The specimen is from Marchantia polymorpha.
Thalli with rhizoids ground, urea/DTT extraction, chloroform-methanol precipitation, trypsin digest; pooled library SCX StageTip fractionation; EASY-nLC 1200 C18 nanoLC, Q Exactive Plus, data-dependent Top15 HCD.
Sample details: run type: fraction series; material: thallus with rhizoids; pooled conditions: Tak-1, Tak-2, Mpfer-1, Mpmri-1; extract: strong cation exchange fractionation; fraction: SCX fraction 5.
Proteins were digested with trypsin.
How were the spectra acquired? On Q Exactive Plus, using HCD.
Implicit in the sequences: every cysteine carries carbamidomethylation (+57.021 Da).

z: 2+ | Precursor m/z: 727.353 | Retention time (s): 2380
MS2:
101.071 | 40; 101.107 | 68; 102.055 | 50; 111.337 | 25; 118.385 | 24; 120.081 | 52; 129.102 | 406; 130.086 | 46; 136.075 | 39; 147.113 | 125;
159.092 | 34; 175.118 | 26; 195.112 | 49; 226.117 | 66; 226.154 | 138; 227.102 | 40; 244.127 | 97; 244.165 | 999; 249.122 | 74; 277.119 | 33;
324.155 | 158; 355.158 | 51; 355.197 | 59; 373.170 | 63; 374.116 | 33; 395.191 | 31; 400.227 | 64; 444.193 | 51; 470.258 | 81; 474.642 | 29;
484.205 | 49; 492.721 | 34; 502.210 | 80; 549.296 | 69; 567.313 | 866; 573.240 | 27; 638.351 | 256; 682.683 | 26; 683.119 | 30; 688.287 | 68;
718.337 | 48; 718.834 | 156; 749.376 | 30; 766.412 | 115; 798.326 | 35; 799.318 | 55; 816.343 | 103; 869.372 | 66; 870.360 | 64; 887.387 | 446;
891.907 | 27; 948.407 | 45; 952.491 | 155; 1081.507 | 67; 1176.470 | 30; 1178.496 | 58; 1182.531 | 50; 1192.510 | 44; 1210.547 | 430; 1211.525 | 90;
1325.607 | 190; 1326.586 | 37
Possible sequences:
1. KDEEWQAPPEPK	99%
PTMs: none; Chemical formula: C65H96N16O22; Calculated monoisotopic mass: 1452.6885 Da; Intensity explained: 89%; Bond coverage: 11 of 11; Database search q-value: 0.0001; Observed mass: 1452.691 Da; Order not fixed by the main ion series: none
Ion assignments: Imm-Q 101.07, a1 101.11, Imm-E 102.06, y1-18 129.10, y1-17 130.09, y1 147.11, Imm-W 159.09, int PP 195.11, b2-18 226.12, y2-18 226.15, b2-17 227.10, b2 244.13, y2 244.17, int PPE 324.16, b3-18 355.16, y3-18 355.20, b3 373.17, int DEE 374.12, int APPE 395.19, b7^2 444.19, y4 470.26, b4-18 484.21, b8^2 492.72, b4 502.21, y5-18 549.30, y5 567.31, y6 638.35, b5 688.29, prec-18^2 718.34, prec-17^2 718.83, y7-17 749.38, y7 766.41, b6-18 798.33, b6-17 799.32, b6 816.34, b7-18 869.37, b7-17 870.36, b7 887.39, y8 952.49, b9 1081.51, b10-18 1192.51, b10 1210.55, y11 1325.61